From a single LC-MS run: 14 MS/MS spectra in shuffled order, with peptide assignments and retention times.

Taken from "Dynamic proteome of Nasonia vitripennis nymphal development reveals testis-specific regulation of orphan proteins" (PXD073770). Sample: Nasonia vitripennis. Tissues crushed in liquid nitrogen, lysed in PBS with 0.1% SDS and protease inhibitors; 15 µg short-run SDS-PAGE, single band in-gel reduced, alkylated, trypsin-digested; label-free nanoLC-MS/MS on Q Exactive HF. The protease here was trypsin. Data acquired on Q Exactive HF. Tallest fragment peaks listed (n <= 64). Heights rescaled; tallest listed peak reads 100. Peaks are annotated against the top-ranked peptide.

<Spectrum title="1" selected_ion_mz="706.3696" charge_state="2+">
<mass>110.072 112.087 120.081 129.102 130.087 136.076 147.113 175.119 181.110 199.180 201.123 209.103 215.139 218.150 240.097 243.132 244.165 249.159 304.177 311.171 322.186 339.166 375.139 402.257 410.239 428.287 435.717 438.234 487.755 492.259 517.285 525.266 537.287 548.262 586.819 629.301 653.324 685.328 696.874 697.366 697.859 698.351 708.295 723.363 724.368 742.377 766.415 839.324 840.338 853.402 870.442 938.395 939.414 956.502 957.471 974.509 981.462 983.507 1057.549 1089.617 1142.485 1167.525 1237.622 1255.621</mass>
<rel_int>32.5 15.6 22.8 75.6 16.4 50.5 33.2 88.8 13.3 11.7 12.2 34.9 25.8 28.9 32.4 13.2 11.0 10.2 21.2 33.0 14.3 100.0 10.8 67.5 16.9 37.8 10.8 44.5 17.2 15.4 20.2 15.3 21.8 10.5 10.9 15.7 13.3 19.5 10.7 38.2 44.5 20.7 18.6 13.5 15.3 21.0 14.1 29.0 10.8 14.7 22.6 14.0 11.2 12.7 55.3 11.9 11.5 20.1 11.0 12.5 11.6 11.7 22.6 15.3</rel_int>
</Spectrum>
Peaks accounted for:
imm. R-NH3 112.087
y1 175.119
internal-LE-CO 215.139
b2 240.097
internal-LE 243.132
a3 311.171
b3 339.166
y3 402.257
a4 410.239
b4 438.234
y8²⁺ 487.755
y4 517.285
b5 525.266
y9²⁺ 537.287
y10²⁺ 586.819
y5-NH3 629.301
b6 653.324
prec-H2O²⁺ 697.366
prec-NH3²⁺ 697.859
y6-NH3 742.377
b7 766.415
y7-NH3 870.442
y8-NH3 957.471
y8 974.509
b11 1237.622
Best match: [-17.0265]-QQVVSQLEDARR, 99%
tR = 49.9 min

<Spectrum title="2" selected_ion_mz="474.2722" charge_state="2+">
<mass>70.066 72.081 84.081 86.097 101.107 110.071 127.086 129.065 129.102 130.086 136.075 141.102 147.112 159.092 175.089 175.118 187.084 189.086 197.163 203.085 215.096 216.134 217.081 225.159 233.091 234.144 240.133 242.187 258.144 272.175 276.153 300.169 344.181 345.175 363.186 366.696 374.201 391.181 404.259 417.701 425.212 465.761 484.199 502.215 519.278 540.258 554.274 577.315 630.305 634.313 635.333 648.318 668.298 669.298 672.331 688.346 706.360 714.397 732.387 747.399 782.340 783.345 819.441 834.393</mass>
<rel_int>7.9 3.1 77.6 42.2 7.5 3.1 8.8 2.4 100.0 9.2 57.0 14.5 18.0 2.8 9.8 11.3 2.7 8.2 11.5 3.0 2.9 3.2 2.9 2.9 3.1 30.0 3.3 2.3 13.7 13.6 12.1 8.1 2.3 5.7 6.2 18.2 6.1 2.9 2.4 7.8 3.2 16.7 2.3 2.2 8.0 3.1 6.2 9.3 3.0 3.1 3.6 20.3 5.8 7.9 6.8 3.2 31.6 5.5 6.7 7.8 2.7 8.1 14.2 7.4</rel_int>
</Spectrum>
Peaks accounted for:
imm. K-NH3 84.081
imm. L/I 86.097
a1 101.107
y1-H2O 129.102
y1-NH3 130.086
y1 147.112
y2-H2O 216.134
b2-NH3 225.159
y2 234.144
b2 242.187
internal-IET 344.181
y3-H2O 345.175
y3 363.186
prec-NH3²⁺ 465.761
y5 577.315
y6-H2O 688.346
y6 706.360
b6 714.397
y7 819.441
Best match: KIETLESK, 99%
Apparently also in the isolation window: LWEKDEK (2+), giving y2 276.153, b2 300.169, y3 391.181, y4 519.278, y5 648.318, b5 672.331, y6 834.393
tR = 14.9 min

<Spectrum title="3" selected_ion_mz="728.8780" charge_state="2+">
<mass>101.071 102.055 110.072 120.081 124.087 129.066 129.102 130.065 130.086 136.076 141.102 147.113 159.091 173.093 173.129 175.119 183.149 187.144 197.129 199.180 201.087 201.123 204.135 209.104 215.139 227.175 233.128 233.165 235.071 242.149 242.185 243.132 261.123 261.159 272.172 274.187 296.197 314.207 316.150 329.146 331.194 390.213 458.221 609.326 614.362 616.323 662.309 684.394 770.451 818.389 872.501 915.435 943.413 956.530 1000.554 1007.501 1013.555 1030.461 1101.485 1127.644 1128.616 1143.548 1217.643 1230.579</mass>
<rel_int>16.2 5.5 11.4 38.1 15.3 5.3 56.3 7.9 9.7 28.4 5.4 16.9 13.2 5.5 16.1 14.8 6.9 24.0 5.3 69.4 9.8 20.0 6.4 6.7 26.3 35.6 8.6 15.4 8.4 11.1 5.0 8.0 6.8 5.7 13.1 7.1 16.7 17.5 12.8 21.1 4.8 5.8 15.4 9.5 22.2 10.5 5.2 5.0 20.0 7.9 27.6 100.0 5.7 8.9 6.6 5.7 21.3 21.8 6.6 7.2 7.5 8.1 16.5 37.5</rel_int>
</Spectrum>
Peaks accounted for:
y1 175.119
a2 199.180
b2 227.175
y2 272.172
b3-H2O 296.197
b3 314.207
internal-SLD 316.150
y8²⁺ 458.221
y5 616.323
y7 818.389
y8 915.435
y9 1030.461
y10 1143.548
y11 1230.579
Best match: IISLDPSDC[+57.0215]LAPR, 99%
Apparently also in the isolation window: AEQIGWGVPTIQR (2+), giving b2 201.087, b3 329.146, y5 614.362, y7 770.451, y8 956.530, y9 1013.555
tR = 66.7 min

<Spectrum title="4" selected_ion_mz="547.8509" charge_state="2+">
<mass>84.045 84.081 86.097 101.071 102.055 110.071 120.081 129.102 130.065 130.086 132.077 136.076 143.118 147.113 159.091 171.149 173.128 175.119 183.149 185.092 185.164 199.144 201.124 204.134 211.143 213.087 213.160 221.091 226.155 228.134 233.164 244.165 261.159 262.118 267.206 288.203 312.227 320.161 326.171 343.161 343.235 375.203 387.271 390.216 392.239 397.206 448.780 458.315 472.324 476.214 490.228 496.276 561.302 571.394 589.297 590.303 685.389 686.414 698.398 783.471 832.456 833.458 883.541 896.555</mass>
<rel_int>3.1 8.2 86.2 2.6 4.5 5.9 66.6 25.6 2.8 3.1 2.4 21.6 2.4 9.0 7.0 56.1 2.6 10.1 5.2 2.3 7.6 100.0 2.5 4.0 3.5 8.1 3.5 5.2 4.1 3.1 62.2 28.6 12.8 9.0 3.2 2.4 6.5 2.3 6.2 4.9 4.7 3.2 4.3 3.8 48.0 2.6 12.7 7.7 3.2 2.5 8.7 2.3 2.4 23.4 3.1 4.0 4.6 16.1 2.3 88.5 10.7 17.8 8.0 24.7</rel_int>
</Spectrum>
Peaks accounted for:
imm. L/I 86.097
a2 171.149
y1 175.119
internal-LP-CO 183.149
internal-PD-CO 185.092
internal-VL-CO 185.164
b2 199.144
internal-LP 211.143
internal-PD 213.087
internal-VL 213.160
y2 288.203
b3 312.227
internal-LPD 326.171
y3 387.271
y7²⁺ 392.239
internal-PDLA 397.206
y8²⁺ 448.780
internal-PDLAV 496.276
y5 571.394
y6 686.414
y7 783.471
y8 896.555
Best match: VVLPDLAVLR, 99%
tR = 80.1 min

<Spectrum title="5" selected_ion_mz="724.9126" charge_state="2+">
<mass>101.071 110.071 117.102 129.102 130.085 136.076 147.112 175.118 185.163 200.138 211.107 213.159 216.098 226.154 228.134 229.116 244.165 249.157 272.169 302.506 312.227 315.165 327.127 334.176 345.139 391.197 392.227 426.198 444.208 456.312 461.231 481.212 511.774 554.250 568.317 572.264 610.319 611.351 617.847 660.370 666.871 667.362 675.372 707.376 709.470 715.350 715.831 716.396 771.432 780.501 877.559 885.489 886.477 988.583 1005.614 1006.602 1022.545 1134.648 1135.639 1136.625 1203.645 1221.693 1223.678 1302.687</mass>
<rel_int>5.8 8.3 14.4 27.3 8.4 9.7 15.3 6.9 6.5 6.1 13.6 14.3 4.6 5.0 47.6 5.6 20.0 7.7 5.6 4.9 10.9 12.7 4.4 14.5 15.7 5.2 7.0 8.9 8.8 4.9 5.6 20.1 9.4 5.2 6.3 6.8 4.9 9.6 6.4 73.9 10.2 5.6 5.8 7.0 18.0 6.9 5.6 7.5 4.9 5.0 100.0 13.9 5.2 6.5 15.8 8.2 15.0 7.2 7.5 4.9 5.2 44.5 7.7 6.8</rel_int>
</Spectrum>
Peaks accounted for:
imm. Q 101.071
y1-H2O 129.102
y1-NH3 130.085
y1 147.112
internal-LV-CO 185.163
a2 200.138
b2-NH3 211.107
internal-LV 213.159
internal-QS 216.098
b2 228.134
b3 315.165
internal-QSE-H2O 327.127
internal-QSE 345.139
b4-H2O 426.198
b4 444.208
y4 456.312
b5-H2O 554.250
b5 572.264
y11²⁺ 611.351
y12-NH3²⁺ 666.871
y12²⁺ 675.372
y6 709.470
prec-NH3²⁺ 716.396
y7 780.501
y8 877.559
y9-NH3 988.583
y9 1005.614
y10 1134.648
b11 1203.645
y11 1221.693
Best match: VQSEQPAPRPLVK, 99%
tR = 23.0 min

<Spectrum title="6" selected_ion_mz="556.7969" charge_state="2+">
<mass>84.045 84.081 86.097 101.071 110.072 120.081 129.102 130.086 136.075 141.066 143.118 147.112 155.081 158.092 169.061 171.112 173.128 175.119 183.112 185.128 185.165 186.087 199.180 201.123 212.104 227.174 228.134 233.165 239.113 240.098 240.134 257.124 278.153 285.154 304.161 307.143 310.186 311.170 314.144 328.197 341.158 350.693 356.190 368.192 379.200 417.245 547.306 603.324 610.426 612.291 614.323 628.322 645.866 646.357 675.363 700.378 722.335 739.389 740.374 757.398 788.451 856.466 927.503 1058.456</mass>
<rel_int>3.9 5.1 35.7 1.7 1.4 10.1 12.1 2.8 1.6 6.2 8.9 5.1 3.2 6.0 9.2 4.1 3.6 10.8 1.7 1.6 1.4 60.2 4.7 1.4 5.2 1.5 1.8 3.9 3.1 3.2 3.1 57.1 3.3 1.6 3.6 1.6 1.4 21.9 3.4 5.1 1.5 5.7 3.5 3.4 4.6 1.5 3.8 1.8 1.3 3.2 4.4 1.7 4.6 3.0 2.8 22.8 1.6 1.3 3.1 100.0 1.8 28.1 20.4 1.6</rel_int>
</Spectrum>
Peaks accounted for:
imm. E-H2O 84.045
imm. L/I 86.097
internal-AV-CO 143.118
internal-GP 155.081
a2 158.092
b2-NH3 169.061
internal-AV 171.112
y1 175.119
b2 186.087
internal-AVG 228.134
b3-H2O 239.113
b3-NH3 240.098
b3 257.124
internal-NAV 285.154
y2 304.161
a4 328.197
internal-GPW 341.158
y5²⁺ 350.693
b4 356.190
y6²⁺ 379.200
y3 417.245
y4 603.324
y5 700.378
y6-H2O 739.389
y6-NH3 740.374
y6 757.398
y7 856.466
y8 927.503
Best match: ANAVGPWIER, 99%
tR = 50.1 min

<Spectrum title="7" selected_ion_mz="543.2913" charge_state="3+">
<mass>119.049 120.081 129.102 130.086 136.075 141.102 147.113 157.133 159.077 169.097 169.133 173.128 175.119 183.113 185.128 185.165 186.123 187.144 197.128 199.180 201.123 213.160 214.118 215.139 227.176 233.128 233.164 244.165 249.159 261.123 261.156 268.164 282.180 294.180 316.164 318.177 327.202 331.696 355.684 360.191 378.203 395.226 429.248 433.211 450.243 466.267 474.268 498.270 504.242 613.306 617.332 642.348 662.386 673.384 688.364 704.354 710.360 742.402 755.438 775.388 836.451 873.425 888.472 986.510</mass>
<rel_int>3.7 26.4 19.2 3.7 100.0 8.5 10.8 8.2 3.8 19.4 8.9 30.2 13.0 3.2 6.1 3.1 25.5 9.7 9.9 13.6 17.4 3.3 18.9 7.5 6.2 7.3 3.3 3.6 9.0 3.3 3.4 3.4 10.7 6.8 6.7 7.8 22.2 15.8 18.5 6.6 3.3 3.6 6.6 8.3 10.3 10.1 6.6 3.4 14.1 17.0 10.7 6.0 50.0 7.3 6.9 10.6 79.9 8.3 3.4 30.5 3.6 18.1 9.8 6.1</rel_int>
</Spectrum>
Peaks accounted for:
imm. F 120.081
imm. Y 136.075
internal-PA-CO 141.102
internal-AI-CO 157.133
internal-PA 169.097
y1 175.119
internal-AI 185.128
internal-VI-CO 185.165
a2 186.123
internal-VI 213.160
b2 214.118
internal-YP-CO 233.128
internal-YP 261.123
internal-PAI 282.180
internal-FPA 316.164
b3 327.202
y5²⁺ 355.684
internal-IFPA 429.248
y3-NH3 433.211
y3 450.243
b4 474.268
y4 613.306
y5 710.360
b7 755.438
y6 873.425
y7 986.510
Best match: NVIFPAIYPYFQR, 99%
Apparently also in the isolation window: LYTLVTYIPVATFK (3+), giving y1 147.113, y2 294.180, b3 378.203, y3 395.226, y4 466.267, y6 662.386
tR = 84.7 min

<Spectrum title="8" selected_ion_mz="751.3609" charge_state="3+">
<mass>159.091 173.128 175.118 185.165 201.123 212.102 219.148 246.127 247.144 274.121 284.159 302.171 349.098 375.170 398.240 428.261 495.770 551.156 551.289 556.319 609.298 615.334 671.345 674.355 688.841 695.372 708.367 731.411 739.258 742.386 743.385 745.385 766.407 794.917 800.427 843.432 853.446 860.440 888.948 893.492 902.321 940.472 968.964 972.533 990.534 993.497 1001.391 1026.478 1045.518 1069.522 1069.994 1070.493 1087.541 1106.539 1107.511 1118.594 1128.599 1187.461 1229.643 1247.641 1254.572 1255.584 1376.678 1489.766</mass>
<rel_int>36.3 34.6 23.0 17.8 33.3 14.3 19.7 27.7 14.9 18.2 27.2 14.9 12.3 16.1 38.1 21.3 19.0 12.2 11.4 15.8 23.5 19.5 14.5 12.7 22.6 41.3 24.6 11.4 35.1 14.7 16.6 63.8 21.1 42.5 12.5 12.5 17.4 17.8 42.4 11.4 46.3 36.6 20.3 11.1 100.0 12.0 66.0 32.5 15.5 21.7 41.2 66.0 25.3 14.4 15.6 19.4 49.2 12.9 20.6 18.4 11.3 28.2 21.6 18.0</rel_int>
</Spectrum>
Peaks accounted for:
a2 173.128
y1 175.118
b2 201.123
internal-C[+57.0215]GM 349.098
y9²⁺ 495.770
y10-NH3²⁺ 551.289
y5 609.298
y12²⁺ 688.841
y6 708.367
y13²⁺ 745.385
y14²⁺ 794.917
y15²⁺ 860.440
y16²⁺ 888.948
y17²⁺ 968.964
y9-H2O 972.533
y9 990.534
y18²⁺ 1026.478
y19²⁺ 1069.994
y19²⁺ 13C 1070.493
y10 1118.594
y11 1247.641
y12 1376.678
y13 1489.766
Best match: ISDC[+57.0215]GMVLEEQPGKVSEAFR, 99%
Apparently also in the isolation window: VFFDM[+15.9949]TADGAPVGR (2+), giving b2 247.144, y4 428.261, y6 556.319, y7 671.345, y8 742.386, y9 843.432
tR = 60.4 min

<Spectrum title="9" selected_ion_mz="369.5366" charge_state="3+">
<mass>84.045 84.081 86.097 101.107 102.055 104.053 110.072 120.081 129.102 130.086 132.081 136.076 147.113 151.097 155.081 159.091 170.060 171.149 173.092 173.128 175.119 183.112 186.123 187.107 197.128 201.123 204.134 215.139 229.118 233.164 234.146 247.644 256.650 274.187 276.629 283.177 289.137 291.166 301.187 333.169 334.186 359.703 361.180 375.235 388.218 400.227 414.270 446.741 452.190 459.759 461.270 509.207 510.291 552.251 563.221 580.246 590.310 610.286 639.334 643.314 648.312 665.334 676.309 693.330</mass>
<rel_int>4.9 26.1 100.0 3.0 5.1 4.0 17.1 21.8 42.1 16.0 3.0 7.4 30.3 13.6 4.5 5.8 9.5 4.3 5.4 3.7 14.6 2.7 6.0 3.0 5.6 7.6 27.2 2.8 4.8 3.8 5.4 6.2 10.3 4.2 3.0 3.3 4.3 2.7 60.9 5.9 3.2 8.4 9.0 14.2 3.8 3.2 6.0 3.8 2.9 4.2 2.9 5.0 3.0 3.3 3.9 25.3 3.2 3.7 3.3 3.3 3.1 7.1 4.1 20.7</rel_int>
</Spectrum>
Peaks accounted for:
imm. E-H2O 84.045
imm. K-NH3 84.081
imm. L/I 86.097
imm. K 101.107
imm. E 102.055
imm. H 110.072
y1-H2O 129.102
y1-NH3 130.086
y1 147.113
y3²⁺ 151.097
internal-PG 155.081
y2-H2O 186.123
y2-NH3 187.107
y2 204.134
y3-H2O 283.177
y3 301.187
y4 414.270
b4 452.190
b5 509.207
a6 552.251
b6-NH3 563.221
b6 580.246
a7 665.334
b7-NH3 676.309
b7 693.330
Best match: ANHEGALIPGK, 99%
tR = 21.0 min

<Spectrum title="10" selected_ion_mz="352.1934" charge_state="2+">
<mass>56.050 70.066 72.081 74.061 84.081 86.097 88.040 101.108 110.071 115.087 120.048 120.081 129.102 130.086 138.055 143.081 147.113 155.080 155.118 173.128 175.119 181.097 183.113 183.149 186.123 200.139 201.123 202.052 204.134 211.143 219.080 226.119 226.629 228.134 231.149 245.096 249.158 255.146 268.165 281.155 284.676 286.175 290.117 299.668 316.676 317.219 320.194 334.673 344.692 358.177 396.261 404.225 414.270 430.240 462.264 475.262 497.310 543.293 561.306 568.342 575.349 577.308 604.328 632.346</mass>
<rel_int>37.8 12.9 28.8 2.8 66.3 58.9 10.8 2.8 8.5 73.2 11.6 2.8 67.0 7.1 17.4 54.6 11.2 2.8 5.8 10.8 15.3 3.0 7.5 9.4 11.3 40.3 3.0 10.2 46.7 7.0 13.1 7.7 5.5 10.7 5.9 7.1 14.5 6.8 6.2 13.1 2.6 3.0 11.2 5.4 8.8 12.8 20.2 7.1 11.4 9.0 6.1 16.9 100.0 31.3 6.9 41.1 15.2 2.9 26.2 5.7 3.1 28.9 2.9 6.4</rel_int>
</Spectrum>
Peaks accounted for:
imm. P 70.066
imm. K-NH3 84.081
imm. L/I 86.097
imm. K 101.108
a2 115.087
y1-H2O 129.102
y1-NH3 130.086
b2 143.081
y1 147.113
y2-H2O 186.123
y2 204.134
b3-CH4SO 226.119
y5-CH4SO²⁺ 249.158
internal-PLG 268.165
y5²⁺ 281.155
y6-CH4SO²⁺ 284.676
b3 290.117
y6²⁺ 316.676
y3 317.219
prec-CH4SO²⁺ 320.194
internal-M[+15.9949]PL 358.177
y4-H2O 396.261
y4 414.270
y5-CH4SO 497.310
y5 561.306
y6-CH4SO 568.342
y6 632.346
Best match: AAM[+15.9949]PLGK, 99%
tR = 12.3 min

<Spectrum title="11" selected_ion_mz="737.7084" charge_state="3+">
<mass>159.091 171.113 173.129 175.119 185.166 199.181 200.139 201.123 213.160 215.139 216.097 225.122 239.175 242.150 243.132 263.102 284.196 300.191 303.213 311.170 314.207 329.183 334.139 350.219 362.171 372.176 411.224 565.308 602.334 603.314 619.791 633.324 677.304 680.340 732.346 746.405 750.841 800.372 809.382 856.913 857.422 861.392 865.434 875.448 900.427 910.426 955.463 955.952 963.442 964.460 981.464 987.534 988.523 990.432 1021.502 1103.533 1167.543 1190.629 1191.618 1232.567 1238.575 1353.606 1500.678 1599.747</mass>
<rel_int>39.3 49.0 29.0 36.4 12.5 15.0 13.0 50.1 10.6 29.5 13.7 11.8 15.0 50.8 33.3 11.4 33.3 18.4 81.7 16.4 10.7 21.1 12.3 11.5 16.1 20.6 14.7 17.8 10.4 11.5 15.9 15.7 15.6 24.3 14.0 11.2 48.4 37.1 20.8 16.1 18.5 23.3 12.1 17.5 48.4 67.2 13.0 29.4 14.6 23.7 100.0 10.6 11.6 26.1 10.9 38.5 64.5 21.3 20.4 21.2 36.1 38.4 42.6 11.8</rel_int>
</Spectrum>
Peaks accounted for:
imm. W 159.091
b2 171.113
internal-SL-CO 173.129
y1 175.119
internal-LV-CO 185.166
internal-SL 201.123
internal-LV 213.160
internal-QS 216.097
internal-LQ 242.150
internal-FD 263.102
b3 284.196
internal-SLV 300.191
y2 303.213
internal-LQS-H2O 311.170
internal-LQS 329.183
internal-FDA 334.139
internal-VFD 362.171
y4 565.308
y10²⁺ 619.791
y11²⁺ 677.304
y5 680.340
y12²⁺ 750.841
y13²⁺ 800.372
y6 809.382
y14²⁺ 856.913
y14²⁺ 13C 857.422
y15²⁺ 900.427
y7 910.426
y16-H2O²⁺ 955.463
y16-NH3²⁺ 955.952
y8-H2O 963.442
y16²⁺ 964.460
y8 981.464
y9 1167.543
y10 1238.575
y11 1353.606
y12 1500.678
y13 1599.747
Best match: GLLQSLVFDAWATEDFDKR, 99%
tR = 87.2 min

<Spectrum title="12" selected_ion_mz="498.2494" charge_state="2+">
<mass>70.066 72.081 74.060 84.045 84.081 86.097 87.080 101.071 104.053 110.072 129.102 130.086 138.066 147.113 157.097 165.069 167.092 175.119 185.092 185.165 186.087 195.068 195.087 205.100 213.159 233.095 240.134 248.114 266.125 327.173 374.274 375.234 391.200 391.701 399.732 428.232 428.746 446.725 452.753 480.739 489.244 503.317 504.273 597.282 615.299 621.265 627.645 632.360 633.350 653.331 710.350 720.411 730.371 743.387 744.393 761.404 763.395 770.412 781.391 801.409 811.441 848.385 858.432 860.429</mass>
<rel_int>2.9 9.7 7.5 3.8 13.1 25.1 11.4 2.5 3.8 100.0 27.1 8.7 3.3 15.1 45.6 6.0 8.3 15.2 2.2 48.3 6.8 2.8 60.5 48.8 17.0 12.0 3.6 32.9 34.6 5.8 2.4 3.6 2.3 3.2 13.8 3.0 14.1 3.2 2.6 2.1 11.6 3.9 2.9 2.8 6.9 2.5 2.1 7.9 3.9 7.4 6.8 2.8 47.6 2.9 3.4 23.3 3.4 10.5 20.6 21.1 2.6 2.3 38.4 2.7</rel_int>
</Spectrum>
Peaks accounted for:
imm. P 70.066
imm. V 72.081
imm. T 74.060
imm. E-H2O 84.045
imm. H 110.072
a2 167.092
y1 175.119
b2 195.087
b3-H2O 248.114
b3 266.125
y3 375.234
prec-H2O²⁺ 489.244
y4 504.273
b6 621.265
y6 730.371
y7 801.409
y8 858.432
Best match: HGAPEETVR, 99%
tR = 10.1 min

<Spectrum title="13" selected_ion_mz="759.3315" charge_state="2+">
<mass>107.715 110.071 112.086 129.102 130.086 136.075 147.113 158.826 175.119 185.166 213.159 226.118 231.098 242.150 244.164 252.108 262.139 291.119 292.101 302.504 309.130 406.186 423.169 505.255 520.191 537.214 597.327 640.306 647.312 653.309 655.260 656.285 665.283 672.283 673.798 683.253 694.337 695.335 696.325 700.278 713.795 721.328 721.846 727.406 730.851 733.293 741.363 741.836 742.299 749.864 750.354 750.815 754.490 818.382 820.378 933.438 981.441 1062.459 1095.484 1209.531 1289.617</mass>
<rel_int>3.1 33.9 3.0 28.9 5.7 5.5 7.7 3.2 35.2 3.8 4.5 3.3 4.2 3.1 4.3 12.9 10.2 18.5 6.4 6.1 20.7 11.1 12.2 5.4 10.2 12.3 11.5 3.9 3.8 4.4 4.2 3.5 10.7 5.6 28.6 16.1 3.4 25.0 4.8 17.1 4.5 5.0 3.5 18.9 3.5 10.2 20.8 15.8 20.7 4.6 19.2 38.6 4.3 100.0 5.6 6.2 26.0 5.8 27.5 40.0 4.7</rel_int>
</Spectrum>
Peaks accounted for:
imm. H 110.071
imm. R-NH3 112.086
imm. Y 136.075
y1 175.119
internal-NH 252.108
b3-H2O 291.119
b3-NH3 292.101
b3 309.130
y3 406.186
b4 423.169
y4 505.255
b5-NH3 520.191
b5 537.214
y11-NH3²⁺ 665.283
a6 672.283
y11²⁺ 673.798
b6-NH3 683.253
b6 700.278
y6 721.328
prec-NH3²⁺ 750.815
y7 818.382
y8 981.441
y9 1095.484
y10 1209.531
Best match: GNHNNYPSEVAC[+57.0215]R, 99%
tR = 19.1 min

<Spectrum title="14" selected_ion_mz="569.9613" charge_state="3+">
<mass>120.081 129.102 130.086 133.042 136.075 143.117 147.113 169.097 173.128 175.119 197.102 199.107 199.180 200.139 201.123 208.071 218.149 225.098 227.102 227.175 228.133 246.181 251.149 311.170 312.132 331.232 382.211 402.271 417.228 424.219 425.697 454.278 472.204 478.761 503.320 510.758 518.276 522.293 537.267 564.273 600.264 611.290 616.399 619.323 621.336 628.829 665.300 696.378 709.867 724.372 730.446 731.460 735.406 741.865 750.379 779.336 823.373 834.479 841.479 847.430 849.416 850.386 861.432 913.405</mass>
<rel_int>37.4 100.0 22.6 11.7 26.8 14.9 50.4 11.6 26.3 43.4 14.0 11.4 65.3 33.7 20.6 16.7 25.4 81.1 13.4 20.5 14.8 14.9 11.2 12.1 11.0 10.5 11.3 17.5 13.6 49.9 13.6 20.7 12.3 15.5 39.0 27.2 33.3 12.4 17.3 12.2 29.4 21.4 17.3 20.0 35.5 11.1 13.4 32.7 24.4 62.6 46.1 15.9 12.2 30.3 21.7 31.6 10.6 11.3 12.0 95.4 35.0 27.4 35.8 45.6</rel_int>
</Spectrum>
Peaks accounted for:
y1-H2O 129.102
y1-NH3 130.086
y1 147.113
a2 200.139
y2-NH3 201.123
y2 218.149
b2 228.133
y3 331.232
y4 402.271
b8²⁺ 425.697
y5 503.320
y10²⁺ 522.293
y6 616.399
b6 665.300
y7 730.446
b7 779.336
y8-NH3 841.479
b8 850.386
Best match: NLNHADNAQNLTAIAK, 99%
tR = 34.5 min